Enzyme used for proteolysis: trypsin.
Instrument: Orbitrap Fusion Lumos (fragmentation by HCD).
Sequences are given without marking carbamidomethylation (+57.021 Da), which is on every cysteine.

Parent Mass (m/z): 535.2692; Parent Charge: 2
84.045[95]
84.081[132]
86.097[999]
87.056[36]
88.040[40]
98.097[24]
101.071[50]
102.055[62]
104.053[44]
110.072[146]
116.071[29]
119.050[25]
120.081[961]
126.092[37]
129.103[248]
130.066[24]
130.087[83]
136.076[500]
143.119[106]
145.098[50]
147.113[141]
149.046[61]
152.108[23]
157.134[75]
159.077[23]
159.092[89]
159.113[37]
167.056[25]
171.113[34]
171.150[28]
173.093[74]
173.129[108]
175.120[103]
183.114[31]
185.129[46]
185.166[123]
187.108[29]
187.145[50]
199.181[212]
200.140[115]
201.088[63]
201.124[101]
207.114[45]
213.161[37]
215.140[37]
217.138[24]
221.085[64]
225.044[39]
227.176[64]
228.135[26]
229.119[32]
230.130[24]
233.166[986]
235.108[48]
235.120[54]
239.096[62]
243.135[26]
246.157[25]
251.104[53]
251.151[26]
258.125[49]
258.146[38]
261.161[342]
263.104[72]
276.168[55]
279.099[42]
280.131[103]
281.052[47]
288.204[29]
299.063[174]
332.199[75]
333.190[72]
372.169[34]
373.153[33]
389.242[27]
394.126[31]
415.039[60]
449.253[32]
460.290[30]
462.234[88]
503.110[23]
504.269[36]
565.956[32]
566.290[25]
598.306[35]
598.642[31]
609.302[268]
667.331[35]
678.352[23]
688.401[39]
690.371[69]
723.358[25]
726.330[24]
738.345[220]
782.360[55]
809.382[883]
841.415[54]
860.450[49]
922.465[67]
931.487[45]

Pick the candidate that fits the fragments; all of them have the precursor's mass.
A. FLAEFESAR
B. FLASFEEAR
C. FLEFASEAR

FLAEFESAR, candidate A. Looking at matched b and y ions, we get 10 for A, 8 for B and 6 for C.

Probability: 0.99
Annotation:
immonium L/I: 86.097
a2: 233.166
immonium F: 120.081
y7: 809.382
b2: 261.161
y5: 609.302
y6: 738.345
y1: 175.120
immonium E-H2O: 84.045
y4: 462.234
b3: 332.199
int. LA-CO: 157.134
int. AE-CO: 173.093
y3: 333.190
y8: 922.465
int. AE: 201.088
immonium E: 102.055
int. LA: 185.129
y2: 246.157
int. SA: 159.077